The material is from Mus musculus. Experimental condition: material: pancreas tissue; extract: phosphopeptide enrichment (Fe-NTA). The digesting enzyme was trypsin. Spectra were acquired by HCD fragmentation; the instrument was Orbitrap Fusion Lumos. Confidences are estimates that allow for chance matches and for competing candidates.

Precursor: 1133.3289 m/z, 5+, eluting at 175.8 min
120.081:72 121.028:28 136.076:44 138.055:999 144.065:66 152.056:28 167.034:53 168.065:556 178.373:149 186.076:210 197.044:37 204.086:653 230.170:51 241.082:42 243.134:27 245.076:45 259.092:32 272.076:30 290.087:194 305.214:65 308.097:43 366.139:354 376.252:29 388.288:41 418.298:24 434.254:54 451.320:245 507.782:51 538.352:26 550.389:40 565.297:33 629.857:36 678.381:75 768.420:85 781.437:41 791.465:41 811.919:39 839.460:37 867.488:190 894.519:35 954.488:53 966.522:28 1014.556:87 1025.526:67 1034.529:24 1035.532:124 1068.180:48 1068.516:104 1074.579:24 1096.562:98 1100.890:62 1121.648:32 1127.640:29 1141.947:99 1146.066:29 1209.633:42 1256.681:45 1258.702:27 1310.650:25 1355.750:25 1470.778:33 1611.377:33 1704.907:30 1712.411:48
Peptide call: (tmtpro)-AFEN(HexNAc5Hex5NeuGc2)VTDLQWLILDHNLLENSK(tmtpro) isolated at M+2
Probability correct: 90%
Theoretical neutral mass: 5659.5842 Da
Matched intensity: 64%
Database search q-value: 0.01
Protein: Lumican (Lum, P51885)
Protein positions: 85-106
Species: Mus musculus
Order not shown by the fragments: F2-T6, D7-D14, N16-L17, E19-N20
Peak identities:
120.081 72 Imm-F
121.028 28 ?
136.076 44 ?
138.055 999 oxonium HexNAc fragment
144.065 66 oxonium HexNAc fragment
152.056 28 ?
167.034 53 ?
168.065 556 oxonium HexNAc-2H2O
178.373 149 ?
186.076 210 oxonium HexNAc-H2O
197.044 37 ?
204.086 653 oxonium HexNAc
230.170 51 ?
241.082 42 ?
243.134 27 int(LE)
245.076 45 ?
259.092 32 ?
272.076 30 ?
290.087 194 oxonium NeuGc-H2O
305.214 65 cleaved tag
308.097 43 oxonium NeuGc
366.139 354 oxonium HexHexNAc
376.252 29 b(1)+
388.288 41 ?
418.298 24 ?
434.254 54 ?
451.320 245 y(1)+
507.782 51 ?
538.352 26 y(2)+
550.389 40 ?
565.297 33 ?
629.857 36 y(8)++
678.381 75 ?
768.420 85 ?
781.437 41 y(4)+
791.465 41 ?
811.919 39 ?
839.460 37 ?
867.488 190 ?
894.519 35 y(5)+
954.488 53 ?
966.522 28 b(6)+
1014.556 87 ?
1025.526 67 ?
1034.529 24 ?
1035.532 124 ?
1068.180 48 ?
1068.516 104 ?
1074.579 24 ?
1096.562 98 ?
1100.890 62 ?
1121.648 32 y(7)+
1127.640 29 ?
1141.947 99 Y1+++
1146.066 29 ?
1209.633 42 Y2+++
1256.681 45 ?
1258.702 27 y(8)+
1310.650 25 ?
1355.750 25 ?
1470.778 33 ?
1611.377 33 ?
1704.907 30 ?
1712.411 48 Y1++